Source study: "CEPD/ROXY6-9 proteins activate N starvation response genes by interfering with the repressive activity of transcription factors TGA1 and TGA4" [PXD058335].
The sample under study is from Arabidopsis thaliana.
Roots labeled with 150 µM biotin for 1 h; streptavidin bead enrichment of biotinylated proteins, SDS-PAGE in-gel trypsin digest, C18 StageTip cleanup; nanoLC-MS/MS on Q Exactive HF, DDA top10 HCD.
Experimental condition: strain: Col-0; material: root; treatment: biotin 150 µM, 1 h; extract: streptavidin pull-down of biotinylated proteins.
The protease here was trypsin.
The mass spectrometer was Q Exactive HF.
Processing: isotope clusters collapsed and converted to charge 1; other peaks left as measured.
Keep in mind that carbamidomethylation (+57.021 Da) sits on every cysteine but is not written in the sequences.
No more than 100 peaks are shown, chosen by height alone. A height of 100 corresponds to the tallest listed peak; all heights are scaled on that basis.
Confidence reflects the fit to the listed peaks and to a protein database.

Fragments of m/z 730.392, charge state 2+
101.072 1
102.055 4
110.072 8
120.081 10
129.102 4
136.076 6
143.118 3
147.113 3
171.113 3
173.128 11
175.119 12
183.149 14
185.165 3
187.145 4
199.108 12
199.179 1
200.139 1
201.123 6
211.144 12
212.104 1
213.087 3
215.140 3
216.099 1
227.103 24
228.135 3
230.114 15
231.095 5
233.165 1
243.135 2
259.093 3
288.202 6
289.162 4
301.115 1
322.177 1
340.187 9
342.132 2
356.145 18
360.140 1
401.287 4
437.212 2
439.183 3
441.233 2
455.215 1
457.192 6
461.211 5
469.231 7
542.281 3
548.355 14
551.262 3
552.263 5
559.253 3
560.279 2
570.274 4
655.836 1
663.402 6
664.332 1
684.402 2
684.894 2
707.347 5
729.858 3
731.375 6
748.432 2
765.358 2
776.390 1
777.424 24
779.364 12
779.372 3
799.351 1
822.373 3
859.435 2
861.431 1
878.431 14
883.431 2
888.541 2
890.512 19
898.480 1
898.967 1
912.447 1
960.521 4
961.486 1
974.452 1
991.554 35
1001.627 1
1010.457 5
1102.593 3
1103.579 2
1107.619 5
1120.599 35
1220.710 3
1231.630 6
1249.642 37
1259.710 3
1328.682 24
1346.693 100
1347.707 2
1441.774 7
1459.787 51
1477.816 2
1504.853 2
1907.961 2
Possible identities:
- LPEETLNDFLLR (99%)
PTMs: none | Chemical formula: C66H106N16O21 | Intensity explained: 72% | Bond coverage: 10 of 11 | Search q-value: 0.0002 | Residues whose order the peaks leave open: N7-D8
Matched peaks: imm E = 102.055, imm F = 120.081, y1 = 175.119, a2 = 183.149, int(TL-CO) = 187.145, int(PE-CO) = 199.108, int(LN-CO) = 200.139, b2 = 211.144, int(ET-H2O) = 213.087, int(TL) = 215.140, int(PE) = 227.103, int(LN) = 228.135, int(ET) = 231.095, int(EE) = 259.093, y2 = 288.202, b3-H2O = 322.177, b3 = 340.187, int(EET-H2O) = 342.132, int(PEE) = 356.145, int(EET) = 360.140, y3 = 401.287, a4 = 441.233, int(PEET) = 457.192, b4 = 469.231, a5 = 542.281, y4 = 548.355, b5-H2O = 552.263, b5 = 570.274, y6 = 777.424, y7 = 890.512, y8 = 991.554, y9-H2O = 1102.593, y9-NH3 = 1103.579, y9 = 1120.599, y10-H2O = 1231.630, y10 = 1249.642, y11-H2O = 1328.682, y11 = 1346.693, y11 isotope = 1347.707, p = 1459.787